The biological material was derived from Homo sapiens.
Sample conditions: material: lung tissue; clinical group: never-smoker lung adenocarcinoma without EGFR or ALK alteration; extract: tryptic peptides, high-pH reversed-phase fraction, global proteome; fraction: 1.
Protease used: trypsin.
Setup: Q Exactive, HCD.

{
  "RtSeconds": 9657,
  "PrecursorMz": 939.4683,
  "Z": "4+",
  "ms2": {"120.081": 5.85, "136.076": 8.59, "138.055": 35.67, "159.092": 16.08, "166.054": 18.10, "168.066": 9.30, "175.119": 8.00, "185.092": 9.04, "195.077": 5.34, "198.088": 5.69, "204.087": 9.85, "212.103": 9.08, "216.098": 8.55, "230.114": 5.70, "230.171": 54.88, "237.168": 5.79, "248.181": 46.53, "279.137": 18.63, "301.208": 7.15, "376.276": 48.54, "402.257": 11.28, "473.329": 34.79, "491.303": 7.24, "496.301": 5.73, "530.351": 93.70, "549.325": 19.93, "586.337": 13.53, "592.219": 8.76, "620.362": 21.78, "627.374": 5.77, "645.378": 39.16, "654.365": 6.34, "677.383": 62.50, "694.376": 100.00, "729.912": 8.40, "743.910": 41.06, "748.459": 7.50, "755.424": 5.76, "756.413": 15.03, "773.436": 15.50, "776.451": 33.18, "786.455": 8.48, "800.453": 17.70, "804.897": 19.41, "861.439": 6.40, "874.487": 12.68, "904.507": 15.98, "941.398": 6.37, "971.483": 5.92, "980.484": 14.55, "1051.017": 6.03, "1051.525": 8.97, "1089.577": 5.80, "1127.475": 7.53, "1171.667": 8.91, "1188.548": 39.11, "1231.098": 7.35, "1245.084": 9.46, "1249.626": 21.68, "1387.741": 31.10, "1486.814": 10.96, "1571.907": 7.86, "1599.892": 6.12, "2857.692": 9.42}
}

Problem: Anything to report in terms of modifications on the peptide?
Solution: Yes. What should be reported: a TMT 6/10/11-plex tag on the N-terminus, oxidation on M15, carbamidomethylation on C18 and a TMT 6/10/11-plex tag on K29.

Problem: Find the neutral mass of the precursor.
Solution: 3753.844 Da; that is (m/z − 1.00728) times 4.

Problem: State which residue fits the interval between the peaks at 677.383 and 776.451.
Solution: A difference of 99.068 is observed; it matches valine (V), residue mass 99.068.

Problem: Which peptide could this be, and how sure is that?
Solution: [TMT6plex]-ATFAGVQTEDWGQFM[Oxidation]HIC[Carbamidomethyl]DIINTTQDGPK[TMT6plex] 90%

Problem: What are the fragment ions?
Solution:
ion	m/z
y1+	376.276
y2+	473.329
y2++	237.168
y3+	530.351
y4+	645.378
y5+	773.436
y6+	874.487
y8+	1089.577
b1+	301.208
b2+	402.257
b3+	549.325
b4+	620.362
b5+	677.383
b6+	776.451
b7+	904.507
b10+	1249.626
y5-H2O+	755.424
y5-NH3+	756.413
y19-NH3++	1245.084
a6+	748.459
int(NT-H2O)	198.088
int(QT-H2O)	212.103
int(NT)	216.098
int(QT)	230.114
immonium F	120.081
immonium W	159.092
intact tag	230.171